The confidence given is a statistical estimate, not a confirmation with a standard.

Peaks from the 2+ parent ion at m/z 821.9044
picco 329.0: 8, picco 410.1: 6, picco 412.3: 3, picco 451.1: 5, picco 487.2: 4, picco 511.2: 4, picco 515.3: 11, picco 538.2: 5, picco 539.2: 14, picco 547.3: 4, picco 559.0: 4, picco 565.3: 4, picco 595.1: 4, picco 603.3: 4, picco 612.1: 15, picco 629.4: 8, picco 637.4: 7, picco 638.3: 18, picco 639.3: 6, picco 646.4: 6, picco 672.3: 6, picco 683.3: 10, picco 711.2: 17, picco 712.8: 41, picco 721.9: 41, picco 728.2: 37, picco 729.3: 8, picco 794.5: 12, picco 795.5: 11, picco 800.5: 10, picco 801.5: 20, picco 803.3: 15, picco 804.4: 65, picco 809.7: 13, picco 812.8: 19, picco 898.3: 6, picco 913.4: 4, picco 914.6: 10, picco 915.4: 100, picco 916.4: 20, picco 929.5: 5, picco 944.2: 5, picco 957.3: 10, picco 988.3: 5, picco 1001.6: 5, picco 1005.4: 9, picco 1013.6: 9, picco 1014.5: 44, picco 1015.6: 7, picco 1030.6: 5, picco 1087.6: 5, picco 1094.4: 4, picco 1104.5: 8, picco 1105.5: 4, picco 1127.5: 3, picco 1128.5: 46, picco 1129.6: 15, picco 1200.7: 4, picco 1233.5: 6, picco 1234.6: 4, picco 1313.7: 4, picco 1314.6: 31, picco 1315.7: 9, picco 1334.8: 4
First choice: AEQWNVNYVETSAK[Label:2H(4)] (prob. 0.99)
Calculated monoisotopic mass: 1641.7937 Da
Intensity explained: 69%
Bond coverage: 9 of 13
Neutral mass: 1641.794 Da
Order taken from the database: A1-E2, T11-K14
Peaks accounted for: b3 at 329.0, y4 at 410.1, a4 at 487.2, b4 at 515.3, y5 at 539.2, b5-NH3 at 612.1, b5 at 629.4, y6 at 638.3, y6 isotope at 639.3, b6-NH3 at 711.2, y12-H2O^2+ at 712.8, y12^2+ at 721.9, b6 at 728.2, b6 isotope at 729.3, y7 at 801.5, precursor-H2O^2+ at 812.8, y8-NH3 at 898.3, y8 at 915.4, y8 isotope at 916.4, b8-NH3 at 988.3, b8 at 1005.4, y9 at 1014.5, y9 isotope at 1015.6, b9-NH3 at 1087.6, b9 at 1104.5, b9 isotope at 1105.5, y10 at 1128.5, y10 isotope at 1129.6, b10 at 1233.5, b10 isotope at 1234.6, y11 at 1314.6, y11 isotope at 1315.7

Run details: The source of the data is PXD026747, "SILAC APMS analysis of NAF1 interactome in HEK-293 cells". organism=Homo sapiens. Cleaved with trypsin. The mass spectrometer used for acquisition was LTQ Orbitrap Elite. Expect fragment mass errors of up to 0.5 m/z.